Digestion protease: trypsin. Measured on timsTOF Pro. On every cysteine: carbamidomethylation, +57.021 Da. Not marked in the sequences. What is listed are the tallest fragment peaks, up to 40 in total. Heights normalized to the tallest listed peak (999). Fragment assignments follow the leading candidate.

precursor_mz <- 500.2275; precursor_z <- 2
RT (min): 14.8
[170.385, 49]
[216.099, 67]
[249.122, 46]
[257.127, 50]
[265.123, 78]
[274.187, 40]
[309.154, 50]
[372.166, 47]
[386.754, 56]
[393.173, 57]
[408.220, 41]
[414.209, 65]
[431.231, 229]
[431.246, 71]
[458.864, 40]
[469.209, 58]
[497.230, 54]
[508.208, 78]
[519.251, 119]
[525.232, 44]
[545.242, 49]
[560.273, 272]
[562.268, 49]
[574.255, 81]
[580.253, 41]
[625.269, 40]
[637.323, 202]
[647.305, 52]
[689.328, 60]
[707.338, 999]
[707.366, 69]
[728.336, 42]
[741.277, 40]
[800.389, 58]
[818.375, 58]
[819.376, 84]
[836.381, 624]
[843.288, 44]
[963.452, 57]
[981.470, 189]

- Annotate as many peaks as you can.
  265.123 a2, 414.209 y3-17, 431.231 y3, 560.273 y4, 689.328 y5-18, 707.338 y5, 818.375 y6-18, 819.376 y6-17, 836.381 y6

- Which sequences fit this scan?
  1) YEFEQQR (99%)

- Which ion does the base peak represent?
  m/z 707.338 is y5: the last 5 residues (FEQQR), charge 1+.

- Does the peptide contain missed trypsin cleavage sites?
  None were missed.